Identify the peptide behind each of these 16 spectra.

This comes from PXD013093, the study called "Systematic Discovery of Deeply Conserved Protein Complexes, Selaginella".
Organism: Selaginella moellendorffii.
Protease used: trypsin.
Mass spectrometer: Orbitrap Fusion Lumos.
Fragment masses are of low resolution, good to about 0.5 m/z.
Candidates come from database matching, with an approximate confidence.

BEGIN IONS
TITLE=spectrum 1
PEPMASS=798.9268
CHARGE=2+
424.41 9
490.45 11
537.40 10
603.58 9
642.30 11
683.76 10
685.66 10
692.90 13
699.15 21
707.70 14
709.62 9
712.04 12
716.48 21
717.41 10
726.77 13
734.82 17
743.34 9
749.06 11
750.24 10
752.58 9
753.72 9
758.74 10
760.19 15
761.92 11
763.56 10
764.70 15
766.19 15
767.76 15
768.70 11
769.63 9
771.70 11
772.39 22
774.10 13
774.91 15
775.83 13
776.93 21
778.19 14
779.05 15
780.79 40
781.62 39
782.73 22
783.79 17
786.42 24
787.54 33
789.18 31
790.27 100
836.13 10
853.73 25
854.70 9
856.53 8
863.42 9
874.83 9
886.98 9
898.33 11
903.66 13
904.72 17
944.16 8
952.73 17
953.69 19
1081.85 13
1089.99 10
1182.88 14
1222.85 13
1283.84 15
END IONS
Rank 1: EALTTEVHLLDVEK [99%]
Elemental formula: C70H117N17O25; Precursor error: -1.0 ppm
Peak annotations: 490.45 = y4, 603.58 = y5, 699.15 = y12++, 716.48 = y6, 717.41 = y6 13C, 734.82 = y13++, 790.27 = precursor-H2O++, 853.73 = y7, 854.70 = y7 13C, 952.73 = y8, 1081.85 = y9, 1182.88 = y10, 1222.85 = b11, 1283.84 = y11

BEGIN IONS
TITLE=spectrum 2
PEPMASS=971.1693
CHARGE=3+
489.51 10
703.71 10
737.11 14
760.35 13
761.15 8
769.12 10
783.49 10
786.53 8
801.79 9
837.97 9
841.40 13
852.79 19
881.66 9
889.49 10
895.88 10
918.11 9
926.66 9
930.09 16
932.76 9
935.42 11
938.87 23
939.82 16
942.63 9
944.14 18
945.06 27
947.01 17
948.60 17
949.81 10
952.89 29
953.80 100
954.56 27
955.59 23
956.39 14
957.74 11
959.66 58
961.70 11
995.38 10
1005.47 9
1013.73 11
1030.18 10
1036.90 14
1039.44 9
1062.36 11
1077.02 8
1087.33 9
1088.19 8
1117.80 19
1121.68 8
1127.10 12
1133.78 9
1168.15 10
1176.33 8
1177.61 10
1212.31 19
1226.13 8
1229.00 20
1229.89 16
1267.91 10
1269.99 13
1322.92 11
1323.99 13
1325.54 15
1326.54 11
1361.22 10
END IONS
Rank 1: ATGHGLSVASPVTAVGLAGGSNSTGTTANLSR [90%]
Elemental formula: C120H203N39O45; Precursor error: +2.2 ppm
Peak annotations: 703.71 = b16++, 852.79 = b20++, 895.88 = b21++, 918.11 = y20++, 1121.68 = y11, 1212.31 = b28++

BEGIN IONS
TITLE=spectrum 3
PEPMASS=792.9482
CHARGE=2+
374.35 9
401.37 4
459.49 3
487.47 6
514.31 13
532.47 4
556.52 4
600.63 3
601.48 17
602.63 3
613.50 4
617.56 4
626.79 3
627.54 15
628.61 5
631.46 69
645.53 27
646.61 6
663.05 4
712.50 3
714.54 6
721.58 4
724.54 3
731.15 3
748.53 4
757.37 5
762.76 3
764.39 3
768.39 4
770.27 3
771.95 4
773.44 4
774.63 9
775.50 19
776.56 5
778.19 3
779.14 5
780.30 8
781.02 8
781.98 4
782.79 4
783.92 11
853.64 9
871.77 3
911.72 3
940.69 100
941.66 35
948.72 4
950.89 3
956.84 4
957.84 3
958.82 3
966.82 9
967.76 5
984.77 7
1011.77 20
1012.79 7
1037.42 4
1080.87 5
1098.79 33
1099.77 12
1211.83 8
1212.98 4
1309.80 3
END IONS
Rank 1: LFLLSAPEIPDIEK [99%]
Elemental formula: C75H121N15O22; Precursor error: +0.5 ppm
Peak annotations: 374.35 = b3, 459.49 = a4, 487.47 = b4, 556.52 = b5-H2O, 601.48 = y5, 602.63 = y5 13C, 617.56 = a6, 627.54 = b6-H2O, 628.61 = b6-H2O 13C, 645.53 = b6, 646.61 = b6 13C, 663.05 = y12++, 714.54 = y6, 724.54 = b7-H2O, 783.92 = precursor-H2O++, 853.64 = b8-H2O, 871.77 = b8, 940.69 = y8, 941.66 = y8 13C, 966.82 = b9-H2O, 967.76 = b9-H2O 13C, 984.77 = b9, 1011.77 = y9, 1012.79 = y9 13C, 1098.79 = y10, 1099.77 = y10 13C, 1211.83 = y11, 1212.98 = y11 13C, 1309.80 = b12

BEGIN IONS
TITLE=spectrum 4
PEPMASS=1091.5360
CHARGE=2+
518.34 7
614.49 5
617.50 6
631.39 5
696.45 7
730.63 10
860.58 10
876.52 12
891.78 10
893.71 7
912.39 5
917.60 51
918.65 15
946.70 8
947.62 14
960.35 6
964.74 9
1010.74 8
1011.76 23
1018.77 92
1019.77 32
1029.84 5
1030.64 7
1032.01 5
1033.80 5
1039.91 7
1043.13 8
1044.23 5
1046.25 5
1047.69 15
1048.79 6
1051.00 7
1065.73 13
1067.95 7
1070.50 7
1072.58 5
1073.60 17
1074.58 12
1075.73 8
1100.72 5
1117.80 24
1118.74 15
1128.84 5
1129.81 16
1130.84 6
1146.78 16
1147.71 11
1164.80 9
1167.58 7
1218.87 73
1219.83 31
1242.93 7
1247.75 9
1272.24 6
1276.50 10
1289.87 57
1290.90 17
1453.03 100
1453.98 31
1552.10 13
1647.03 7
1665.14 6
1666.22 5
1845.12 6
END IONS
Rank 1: VDTNSNVYATVTGNEVSQGVK [99%]
Elemental formula: C91H148N26O36; Precursor error: +1.1 ppm; Source protein: Uncharacterized protein (SELMODRAFT_156847, D8SN26); Species: Selaginella moellendorffii
Peak annotations: 614.49 = b6-NH3, 617.50 = y6, 631.39 = b6, 730.63 = b7, 860.58 = y8, 876.52 = b8-NH3, 893.71 = b8, 917.60 = y9, 918.65 = y9 13C, 946.70 = b9-H2O, 947.62 = b9-NH3, 964.74 = b9, 1018.77 = y10, 1019.77 = y10 13C, 1047.69 = b10-H2O, 1065.73 = b10, 1100.72 = y11-NH3, 1117.80 = y11, 1118.74 = y11 13C, 1146.78 = b11-H2O, 1164.80 = b11, 1218.87 = y12, 1219.83 = y12 13C, 1247.75 = b12-H2O, 1289.87 = y13, 1290.90 = y13 13C, 1453.03 = y14, 1453.98 = y14 13C, 1552.10 = y15, 1647.03 = b16-H2O, 1665.14 = b16, 1666.22 = b16 13C

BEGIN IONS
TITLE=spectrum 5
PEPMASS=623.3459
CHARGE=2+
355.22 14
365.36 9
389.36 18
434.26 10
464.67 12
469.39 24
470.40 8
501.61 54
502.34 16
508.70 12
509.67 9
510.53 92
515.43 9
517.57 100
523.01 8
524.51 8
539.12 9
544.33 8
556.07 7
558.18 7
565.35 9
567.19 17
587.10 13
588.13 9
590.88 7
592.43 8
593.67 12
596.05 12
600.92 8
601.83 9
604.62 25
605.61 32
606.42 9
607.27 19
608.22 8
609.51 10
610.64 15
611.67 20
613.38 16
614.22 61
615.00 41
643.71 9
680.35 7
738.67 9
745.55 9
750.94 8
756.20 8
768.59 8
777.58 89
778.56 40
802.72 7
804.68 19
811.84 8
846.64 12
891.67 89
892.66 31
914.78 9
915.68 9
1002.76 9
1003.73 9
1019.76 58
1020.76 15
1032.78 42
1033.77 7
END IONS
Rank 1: LLQNPDSLFAK [99%]
Elemental formula: C57H92N14O17; Precursor error: +0.6 ppm
Peak annotations: 355.22 = b3, 365.36 = y3, 389.36 = y7++, 469.39 = b4, 470.40 = b4 13C, 510.53 = y9++, 558.18 = y10-H2O++, 565.35 = y5, 567.19 = y10++, 614.22 = precursor-H2O++, 680.35 = y6, 768.59 = b7, 777.58 = y7, 778.56 = y7 13C, 891.67 = y8, 892.66 = y8 13C, 1019.76 = y9, 1020.76 = y9 13C

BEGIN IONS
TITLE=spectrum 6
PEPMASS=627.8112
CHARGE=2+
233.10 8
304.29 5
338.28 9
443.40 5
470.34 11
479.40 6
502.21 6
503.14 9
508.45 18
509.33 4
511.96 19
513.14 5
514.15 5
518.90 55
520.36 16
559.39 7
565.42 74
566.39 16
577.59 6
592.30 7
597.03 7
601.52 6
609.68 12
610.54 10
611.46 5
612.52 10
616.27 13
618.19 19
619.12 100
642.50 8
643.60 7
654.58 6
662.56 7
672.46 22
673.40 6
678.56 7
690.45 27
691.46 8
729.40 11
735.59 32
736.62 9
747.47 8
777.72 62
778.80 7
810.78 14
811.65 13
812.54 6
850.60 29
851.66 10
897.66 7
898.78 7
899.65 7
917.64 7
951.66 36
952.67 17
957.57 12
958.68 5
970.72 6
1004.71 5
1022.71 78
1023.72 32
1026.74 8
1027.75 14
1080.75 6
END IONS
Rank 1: TMATDGIGGLYR [99%]
Elemental formula: C53H87N15O18S; Precursor error: +0.3 ppm; Source protein: ADP/ATP translocase (SELMODRAFT_230650, D8R367); Species: Selaginella moellendorffii
Peak annotations: 233.10 = b2, 304.29 = b3, 338.28 = y2, 508.45 = y4, 509.33 = y4 13C, 511.96 = y10++, 520.36 = b5, 559.39 = b6-H2O, 565.42 = y5, 566.39 = y5 13C, 619.12 = precursor-H2O++, 662.56 = a7, 672.46 = b7-H2O, 673.40 = b7-H2O 13C, 678.56 = y6, 690.45 = b7, 691.46 = b7 13C, 729.40 = b8-H2O, 735.59 = y7, 736.62 = y7 13C, 747.47 = b8, 850.60 = y8, 851.66 = y8 13C, 917.64 = b10, 951.66 = y9, 952.67 = y9 13C, 1004.71 = y10-H2O, 1022.71 = y10, 1023.72 = y10 13C, 1080.75 = b11

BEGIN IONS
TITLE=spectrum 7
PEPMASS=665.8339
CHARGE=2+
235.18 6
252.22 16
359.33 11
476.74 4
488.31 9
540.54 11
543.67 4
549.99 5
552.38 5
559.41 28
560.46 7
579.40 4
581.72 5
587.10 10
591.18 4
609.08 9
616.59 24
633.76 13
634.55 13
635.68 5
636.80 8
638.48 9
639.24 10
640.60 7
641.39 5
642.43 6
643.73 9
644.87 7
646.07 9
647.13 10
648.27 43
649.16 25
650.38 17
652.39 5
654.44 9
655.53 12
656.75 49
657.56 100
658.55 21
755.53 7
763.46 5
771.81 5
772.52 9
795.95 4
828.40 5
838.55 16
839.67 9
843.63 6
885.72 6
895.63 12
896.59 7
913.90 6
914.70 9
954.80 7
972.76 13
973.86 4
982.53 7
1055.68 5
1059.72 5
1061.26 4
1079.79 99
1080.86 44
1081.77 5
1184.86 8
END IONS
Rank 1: SAASENIVAESPR [99%]
Elemental formula: C54H91N17O22; Precursor error: +0.6 ppm
Peak annotations: 359.33 = y3, 488.31 = y4, 559.41 = y5, 587.10 = y11++, 656.75 = precursor-H2O++, 755.53 = b8-NH3, 772.52 = b8, 843.63 = b9, 885.72 = y8, 1059.72 = b11

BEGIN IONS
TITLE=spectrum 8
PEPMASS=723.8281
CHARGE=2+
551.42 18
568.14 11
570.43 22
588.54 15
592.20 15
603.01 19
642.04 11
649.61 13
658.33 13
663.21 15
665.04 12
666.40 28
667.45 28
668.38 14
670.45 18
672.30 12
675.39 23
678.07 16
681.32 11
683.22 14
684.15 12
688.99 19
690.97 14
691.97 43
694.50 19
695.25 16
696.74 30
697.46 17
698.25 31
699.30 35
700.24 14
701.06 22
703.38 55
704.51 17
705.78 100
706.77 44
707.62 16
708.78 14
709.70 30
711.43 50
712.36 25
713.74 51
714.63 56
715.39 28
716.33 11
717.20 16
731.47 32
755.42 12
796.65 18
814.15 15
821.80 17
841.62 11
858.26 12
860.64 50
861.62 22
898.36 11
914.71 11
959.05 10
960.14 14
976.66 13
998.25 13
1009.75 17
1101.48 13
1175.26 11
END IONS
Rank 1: ELNNDGSEGGELGR [90%]
Elemental formula: C56H91N19O26; Precursor error: +2.3 ppm; Source protein: Presenilin (SELMODRAFT_55385, D8RGP0); Species: Selaginella moellendorffii
Peak annotations: 568.14 = b5-H2O, 603.01 = y12++, 714.63 = precursor-H2O++, 717.20 = y7, 898.36 = b9-H2O

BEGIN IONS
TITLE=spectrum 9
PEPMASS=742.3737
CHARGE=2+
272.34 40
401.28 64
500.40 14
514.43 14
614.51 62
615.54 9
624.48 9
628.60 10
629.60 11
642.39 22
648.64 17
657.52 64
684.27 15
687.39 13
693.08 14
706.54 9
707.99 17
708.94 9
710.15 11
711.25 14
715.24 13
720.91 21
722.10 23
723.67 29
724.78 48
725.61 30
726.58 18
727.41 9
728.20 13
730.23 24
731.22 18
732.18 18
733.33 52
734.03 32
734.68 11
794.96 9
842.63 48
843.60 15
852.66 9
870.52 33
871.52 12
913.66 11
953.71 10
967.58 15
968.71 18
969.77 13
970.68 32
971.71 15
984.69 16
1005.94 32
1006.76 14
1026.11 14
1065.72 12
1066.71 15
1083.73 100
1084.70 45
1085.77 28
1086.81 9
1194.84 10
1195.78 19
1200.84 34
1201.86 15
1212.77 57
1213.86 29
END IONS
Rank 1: VALDDQVENVEPR [99%]
Elemental formula: C62H102N18O24; Precursor error: +1.0 ppm; Source protein: Uncharacterized protein (SELMODRAFT_446268, D8SPZ7); Species: Selaginella moellendorffii
Peak annotations: 272.34 = y2, 401.28 = y3, 500.40 = y4, 514.43 = b5, 614.51 = y5, 615.54 = y5 13C, 624.48 = b6-H2O, 642.39 = b6, 657.52 = y11++, 693.08 = y12++, 733.33 = precursor-H2O++, 842.63 = y7, 843.60 = y7 13C, 852.66 = b8-H2O, 870.52 = b8, 871.52 = b8 13C, 967.58 = b9-NH3, 970.68 = y8, 971.71 = y8 13C, 984.69 = b9, 1065.72 = b10-H2O, 1066.71 = b10-NH3, 1083.73 = b10, 1084.70 = b10 13C, 1195.78 = b11-NH3, 1200.84 = y10, 1201.86 = y10 13C, 1212.77 = b11, 1213.86 = b11 13C

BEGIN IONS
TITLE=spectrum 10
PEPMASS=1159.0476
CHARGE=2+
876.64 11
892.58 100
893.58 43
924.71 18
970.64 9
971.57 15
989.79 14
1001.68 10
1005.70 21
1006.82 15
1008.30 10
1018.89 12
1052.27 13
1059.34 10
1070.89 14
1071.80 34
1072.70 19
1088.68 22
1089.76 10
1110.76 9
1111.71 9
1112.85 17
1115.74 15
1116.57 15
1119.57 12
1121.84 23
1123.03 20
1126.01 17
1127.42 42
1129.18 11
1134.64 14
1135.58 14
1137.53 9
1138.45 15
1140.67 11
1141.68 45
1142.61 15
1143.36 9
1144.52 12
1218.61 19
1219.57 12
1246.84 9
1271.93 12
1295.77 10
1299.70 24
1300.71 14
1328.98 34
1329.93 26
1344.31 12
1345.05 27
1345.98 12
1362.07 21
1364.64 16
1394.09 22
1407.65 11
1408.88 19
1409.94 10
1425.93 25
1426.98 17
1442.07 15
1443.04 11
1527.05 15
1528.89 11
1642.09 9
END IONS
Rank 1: SSEELSDQLGSLFSEEQLYR [90%]
Elemental formula: C99H153N25O39; Precursor error: +2.1 ppm
Peak annotations: 876.64 = b8, 924.71 = y7, 971.57 = b9-H2O, 989.79 = b9, 1071.80 = y8, 1072.70 = y8 13C, 1115.74 = b11-H2O or y19++, 1246.84 = b12, 1271.93 = y10, 1328.98 = y11, 1329.93 = y11 13C, 1394.09 = b13, 1442.07 = y12, 1443.04 = y12 13C

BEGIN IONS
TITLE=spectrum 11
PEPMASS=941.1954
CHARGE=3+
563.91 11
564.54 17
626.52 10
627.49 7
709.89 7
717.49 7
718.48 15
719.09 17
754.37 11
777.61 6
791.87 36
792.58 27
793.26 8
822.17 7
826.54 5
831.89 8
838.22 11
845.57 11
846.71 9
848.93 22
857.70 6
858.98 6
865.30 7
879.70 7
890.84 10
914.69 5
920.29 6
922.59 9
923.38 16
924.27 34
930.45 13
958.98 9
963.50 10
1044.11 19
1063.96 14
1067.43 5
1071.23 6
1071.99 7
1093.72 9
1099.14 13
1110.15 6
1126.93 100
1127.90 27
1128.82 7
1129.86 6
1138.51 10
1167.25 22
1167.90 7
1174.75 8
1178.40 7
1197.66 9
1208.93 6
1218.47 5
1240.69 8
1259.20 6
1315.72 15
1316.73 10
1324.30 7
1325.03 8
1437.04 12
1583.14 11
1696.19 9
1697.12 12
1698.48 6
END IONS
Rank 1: LSAASPVPEVLLEEFIPALQNLTTLR [90%]
Elemental formula: C129H213N31O39; Precursor error: +0.2 ppm
Peak annotations: 626.52 = b7, 717.49 = y6, 718.48 = b14++, 791.87 = b15++, 845.57 = y7, 848.93 = b16++, 879.70 = y15++, 958.98 = y8, 1126.93 = y10, 1127.90 = y10 13C, 1240.69 = y22++, 1324.30 = b25++, 1583.14 = b15, 1696.19 = b16, 1697.12 = b16 13C

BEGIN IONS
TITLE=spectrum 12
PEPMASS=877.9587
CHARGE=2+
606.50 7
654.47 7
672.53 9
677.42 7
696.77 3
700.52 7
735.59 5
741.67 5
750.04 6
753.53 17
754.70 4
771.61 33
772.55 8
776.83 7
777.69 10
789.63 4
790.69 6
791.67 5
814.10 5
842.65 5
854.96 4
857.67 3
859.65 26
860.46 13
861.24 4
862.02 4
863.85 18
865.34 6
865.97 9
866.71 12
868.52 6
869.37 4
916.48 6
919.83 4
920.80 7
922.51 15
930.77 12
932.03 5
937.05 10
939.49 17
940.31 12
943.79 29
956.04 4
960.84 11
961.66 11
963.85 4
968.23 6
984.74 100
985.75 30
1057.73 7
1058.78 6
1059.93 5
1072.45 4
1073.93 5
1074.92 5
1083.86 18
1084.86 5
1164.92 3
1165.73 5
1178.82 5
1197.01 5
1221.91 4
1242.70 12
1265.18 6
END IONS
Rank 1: SSLAEALVPFYPFASR [90%]
Elemental formula: C83H123N19O23; Precursor error: -0.6 ppm; Source protein: BAHD family acyltransferase, clade I (BAHDa1-2, D8R5V7); Species: Selaginella moellendorffii
Peak annotations: 654.47 = b7-H2O, 672.53 = b7, 753.53 = b8-H2O, 754.70 = b8-H2O 13C, 771.61 = b8, 772.55 = b8 13C, 868.52 = b9, 984.74 = y8, 985.75 = y8 13C, 1083.86 = y9, 1084.86 = y9 13C

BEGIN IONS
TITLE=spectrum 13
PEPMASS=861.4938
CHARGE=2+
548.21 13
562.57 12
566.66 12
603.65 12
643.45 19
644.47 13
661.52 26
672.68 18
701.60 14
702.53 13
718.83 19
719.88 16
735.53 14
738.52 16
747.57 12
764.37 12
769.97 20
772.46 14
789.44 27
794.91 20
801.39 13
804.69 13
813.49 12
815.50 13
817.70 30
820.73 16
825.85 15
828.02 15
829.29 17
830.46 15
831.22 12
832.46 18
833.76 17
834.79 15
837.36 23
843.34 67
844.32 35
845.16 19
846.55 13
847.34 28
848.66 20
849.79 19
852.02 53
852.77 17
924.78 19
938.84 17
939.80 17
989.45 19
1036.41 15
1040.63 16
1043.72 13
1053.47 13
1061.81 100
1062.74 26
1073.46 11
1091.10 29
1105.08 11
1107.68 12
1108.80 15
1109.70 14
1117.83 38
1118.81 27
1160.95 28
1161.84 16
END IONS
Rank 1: ALTYLVPLLLETM(ox)TK [85%]
Elemental formula: C80H136N16O23S; Precursor error: +2.6 ppm
Peak annotations: 562.57 = b5, 643.45 = b6-H2O, 661.52 = b6, 738.52 = y6, 852.77 = precursor-H2O++, 1061.81 = y9, 1062.74 = y9 13C, 1160.95 = y10, 1161.84 = y10 13C

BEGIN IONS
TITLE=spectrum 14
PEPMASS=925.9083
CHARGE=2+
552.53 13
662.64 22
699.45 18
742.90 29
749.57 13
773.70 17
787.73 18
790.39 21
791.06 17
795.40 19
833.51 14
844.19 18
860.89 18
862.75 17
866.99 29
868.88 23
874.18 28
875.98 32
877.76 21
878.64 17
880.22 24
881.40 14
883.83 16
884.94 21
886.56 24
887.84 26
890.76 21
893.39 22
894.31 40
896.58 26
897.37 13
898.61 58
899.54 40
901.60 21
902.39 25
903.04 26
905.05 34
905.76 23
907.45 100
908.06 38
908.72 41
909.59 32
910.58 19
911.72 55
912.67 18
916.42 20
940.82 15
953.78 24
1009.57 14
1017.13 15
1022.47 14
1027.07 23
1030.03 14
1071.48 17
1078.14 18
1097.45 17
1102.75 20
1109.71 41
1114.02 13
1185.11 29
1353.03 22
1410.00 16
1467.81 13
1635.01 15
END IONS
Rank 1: AAELGGGGEGGVM(ox)SDEEAAK [85%]
Elemental formula: C73H119N21O33S; Precursor error: +1.1 ppm; Source protein: C2 domain-containing protein (SELMODRAFT_227148, D8QQ43); Species: Selaginella moellendorffii
Peak annotations: 749.57 = y7, 790.39 = y17++, 896.58 = y8, 1109.71 = y11

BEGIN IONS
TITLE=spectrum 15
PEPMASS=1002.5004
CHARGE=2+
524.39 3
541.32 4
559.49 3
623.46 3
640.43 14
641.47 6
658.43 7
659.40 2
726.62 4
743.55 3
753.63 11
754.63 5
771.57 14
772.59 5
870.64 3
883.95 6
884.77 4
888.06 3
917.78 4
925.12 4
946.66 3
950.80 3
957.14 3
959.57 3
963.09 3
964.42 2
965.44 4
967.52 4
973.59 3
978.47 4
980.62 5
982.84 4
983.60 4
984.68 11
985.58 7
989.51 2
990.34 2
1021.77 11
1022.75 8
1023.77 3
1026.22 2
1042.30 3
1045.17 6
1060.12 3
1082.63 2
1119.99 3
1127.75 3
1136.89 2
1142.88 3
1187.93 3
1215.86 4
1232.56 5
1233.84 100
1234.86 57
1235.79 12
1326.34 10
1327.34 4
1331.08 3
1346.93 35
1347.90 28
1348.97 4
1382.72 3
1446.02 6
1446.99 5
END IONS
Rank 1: SWGDLVLPDGSTNTEALTK [90%]
Elemental formula: C87H138N22O32; Precursor error: +0.7 ppm; Source protein: EF-hand domain-containing protein (SELMODRAFT_42349, D8TB34); Species: Selaginella moellendorffii
Peak annotations: 559.49 = b5, 640.43 = b6-H2O, 641.47 = b6-H2O 13C, 743.55 = a7, 753.63 = b7-H2O, 771.57 = b7, 772.59 = b7 13C, 946.66 = y9-H2O, 983.60 = b9, 1021.77 = y10, 1127.75 = b11, 1215.86 = y12-H2O, 1233.84 = y12, 1234.86 = y12 13C, 1346.93 = y13, 1347.90 = y13 13C, 1446.02 = y14, 1446.99 = y14 13C

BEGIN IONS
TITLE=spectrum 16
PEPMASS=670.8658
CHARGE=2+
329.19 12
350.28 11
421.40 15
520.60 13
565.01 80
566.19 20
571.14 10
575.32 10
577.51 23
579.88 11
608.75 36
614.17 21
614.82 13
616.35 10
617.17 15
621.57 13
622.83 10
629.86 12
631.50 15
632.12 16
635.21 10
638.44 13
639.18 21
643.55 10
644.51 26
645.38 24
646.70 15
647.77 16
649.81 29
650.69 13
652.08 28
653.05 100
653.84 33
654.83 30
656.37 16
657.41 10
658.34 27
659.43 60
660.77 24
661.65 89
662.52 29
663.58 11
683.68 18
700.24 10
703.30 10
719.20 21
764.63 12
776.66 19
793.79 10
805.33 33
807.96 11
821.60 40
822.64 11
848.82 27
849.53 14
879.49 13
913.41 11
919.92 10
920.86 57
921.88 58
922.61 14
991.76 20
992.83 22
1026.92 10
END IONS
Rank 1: VIHAVGPVYEEK [95%]
Elemental formula: C62H97N15O18; Precursor error: +2.6 ppm; Source protein: Macro domain-containing protein (SELMODRAFT_174583, D8RV73); Species: Selaginella moellendorffii
Peak annotations: 350.28 = b3, 421.40 = b4, 520.60 = b5, 565.01 = y10++, 577.51 = b6, 661.65 = precursor-H2O++, 764.63 = y6, 821.60 = y7, 822.64 = y7 13C, 920.86 = y8, 991.76 = y9